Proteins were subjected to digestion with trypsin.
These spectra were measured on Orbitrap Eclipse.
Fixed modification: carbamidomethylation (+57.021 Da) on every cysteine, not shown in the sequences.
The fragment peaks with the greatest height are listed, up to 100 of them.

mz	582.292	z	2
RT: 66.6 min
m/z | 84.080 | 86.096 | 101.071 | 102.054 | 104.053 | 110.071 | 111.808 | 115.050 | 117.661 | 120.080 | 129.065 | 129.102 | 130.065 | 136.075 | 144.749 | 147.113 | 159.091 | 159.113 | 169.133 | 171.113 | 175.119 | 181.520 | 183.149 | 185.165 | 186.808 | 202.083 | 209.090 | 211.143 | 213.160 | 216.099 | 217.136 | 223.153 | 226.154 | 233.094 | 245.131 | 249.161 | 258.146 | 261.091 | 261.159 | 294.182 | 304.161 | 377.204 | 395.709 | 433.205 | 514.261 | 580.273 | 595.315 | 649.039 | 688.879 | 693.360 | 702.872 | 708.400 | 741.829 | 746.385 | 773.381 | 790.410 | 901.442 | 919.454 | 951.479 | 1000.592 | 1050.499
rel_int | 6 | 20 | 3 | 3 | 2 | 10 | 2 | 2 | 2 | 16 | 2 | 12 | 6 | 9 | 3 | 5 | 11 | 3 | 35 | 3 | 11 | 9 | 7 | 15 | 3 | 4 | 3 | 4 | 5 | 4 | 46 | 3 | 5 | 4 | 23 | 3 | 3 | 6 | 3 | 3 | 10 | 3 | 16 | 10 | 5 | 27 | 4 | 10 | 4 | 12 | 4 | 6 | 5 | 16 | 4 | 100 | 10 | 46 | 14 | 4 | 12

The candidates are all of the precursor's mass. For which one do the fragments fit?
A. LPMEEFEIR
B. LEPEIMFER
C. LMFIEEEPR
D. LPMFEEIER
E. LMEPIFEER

Option E. How many b and y ions does each candidate match? 4 for A, 3 for B, 4 for C, 4 for D and 10 for E.

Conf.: confident
Peak assignments:
175.12  y1
304.16  y2
433.21  y3
580.27  y4
693.36  y5
790.41  y6
395.71  y6^2+
919.45  y7
1050.50  y8
245.13  b2
773.38  y6-NH3
901.44  y7-H2O
217.14  a2
183.15  int. PI-CO
211.14  int. PI
233.09  int. ME-CO
261.09  int. ME
261.16  int. IF
86.10  imm(L/I)
102.05  imm(E)
104.05  imm(M)
120.08  imm(F)